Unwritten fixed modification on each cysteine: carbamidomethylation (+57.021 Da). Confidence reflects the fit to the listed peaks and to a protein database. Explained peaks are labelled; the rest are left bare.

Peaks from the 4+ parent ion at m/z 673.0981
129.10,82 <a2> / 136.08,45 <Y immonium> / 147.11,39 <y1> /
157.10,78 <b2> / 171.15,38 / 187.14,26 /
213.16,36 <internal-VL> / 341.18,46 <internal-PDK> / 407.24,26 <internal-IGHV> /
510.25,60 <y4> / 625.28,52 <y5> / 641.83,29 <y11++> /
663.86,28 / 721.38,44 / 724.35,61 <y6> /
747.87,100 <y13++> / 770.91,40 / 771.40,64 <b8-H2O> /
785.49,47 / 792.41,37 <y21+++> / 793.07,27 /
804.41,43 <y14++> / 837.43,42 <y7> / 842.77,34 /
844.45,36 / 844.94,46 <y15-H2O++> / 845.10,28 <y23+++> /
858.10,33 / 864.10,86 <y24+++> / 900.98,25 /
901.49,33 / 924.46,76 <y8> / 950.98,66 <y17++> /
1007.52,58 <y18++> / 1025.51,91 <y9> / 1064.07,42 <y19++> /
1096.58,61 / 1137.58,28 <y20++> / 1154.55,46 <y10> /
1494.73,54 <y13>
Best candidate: VGGTTM(ox)IIGHVLPDKETSLVDAYEK
Confidence in the match: 0.99
Alternative assignments: none
Modified residues: oxidation on M6
Theoretical neutral mass: 2688.3680 Da
Bond coverage: 18 of 24
Protein: Dihydropyrimidinase-related protein 5 (DPYSL5, Q9BPU6)
Position in protein: 91-115
Observed mass: 2688.363 Da
Order not fixed by the main ion series: G3-T4, G9-V11, P13-D14, A22-E24

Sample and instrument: The analysed material came from Homo sapiens. These are HCD spectra.